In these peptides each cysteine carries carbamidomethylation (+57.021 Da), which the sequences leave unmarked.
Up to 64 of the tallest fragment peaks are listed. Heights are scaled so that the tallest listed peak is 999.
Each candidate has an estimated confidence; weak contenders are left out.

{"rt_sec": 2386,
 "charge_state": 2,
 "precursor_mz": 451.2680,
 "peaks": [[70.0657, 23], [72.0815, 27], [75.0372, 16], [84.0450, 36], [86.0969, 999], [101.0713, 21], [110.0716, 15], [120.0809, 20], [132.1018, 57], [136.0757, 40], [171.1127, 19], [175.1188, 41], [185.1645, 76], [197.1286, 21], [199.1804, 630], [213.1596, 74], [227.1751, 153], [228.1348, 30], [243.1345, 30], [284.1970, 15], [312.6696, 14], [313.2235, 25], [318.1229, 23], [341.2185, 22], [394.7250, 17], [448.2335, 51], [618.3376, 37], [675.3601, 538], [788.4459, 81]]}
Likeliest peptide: ILGGLLCR, probability 99%
PTMs: only the fixed ones
Monoisotopic mass: 900.5215 Da
Explained intensity: 85%
Bonds covered: 6 of 7
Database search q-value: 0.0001
Protein match: Uncharacterized protein (PSYICH_LOCUS4384, A0A9P0CR35)
Protein's organism: Psylliodes chrysocephalus
Neutral mass: 900.521 Da
Order not fixed by the main ion series: L6-C7
Peak annotations:
175.1188: y1+
448.2335: y3+
618.3376: y5+
675.3601: y6+
788.4459: y7+
394.7250: y7++
227.1751: b2+
284.1970: b3+
341.2185: b4+
318.1229: y2-NH3+
199.1804: a2+
313.2235: a4+
171.1127: int(LG)
228.1348: int(LGG)
86.0969: Imm-L/I

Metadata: Origin (species): Psylliodes chrysocephalus. Experimental condition: material: whole body, adult females (pool of 4). The peptides come from proteins digested with trypsin. These are HCD spectra acquired on Q Exactive.